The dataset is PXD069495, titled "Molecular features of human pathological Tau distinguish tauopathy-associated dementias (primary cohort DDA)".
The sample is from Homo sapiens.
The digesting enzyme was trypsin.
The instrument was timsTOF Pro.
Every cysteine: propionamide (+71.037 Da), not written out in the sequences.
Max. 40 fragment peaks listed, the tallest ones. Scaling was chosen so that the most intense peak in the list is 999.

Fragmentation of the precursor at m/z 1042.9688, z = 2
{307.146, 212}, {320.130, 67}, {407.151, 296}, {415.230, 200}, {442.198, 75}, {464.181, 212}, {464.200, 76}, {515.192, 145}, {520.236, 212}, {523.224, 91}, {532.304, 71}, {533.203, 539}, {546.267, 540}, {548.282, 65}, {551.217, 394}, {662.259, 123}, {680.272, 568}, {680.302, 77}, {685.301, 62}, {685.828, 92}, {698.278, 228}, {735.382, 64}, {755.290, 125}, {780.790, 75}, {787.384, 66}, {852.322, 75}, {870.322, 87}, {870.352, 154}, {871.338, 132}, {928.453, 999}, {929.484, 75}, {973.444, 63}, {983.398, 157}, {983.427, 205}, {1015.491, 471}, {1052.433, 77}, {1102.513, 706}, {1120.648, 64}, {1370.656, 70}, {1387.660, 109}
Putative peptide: TPENFPCKNLDENYCR, probability 0.60
Precursor neutral mass: 2083.923 Da
Labelled peaks: 870.352: y6+ | 983.427: y7+ | 442.198: b4+ | 1102.513: b9+ | 852.322: y6-H2O+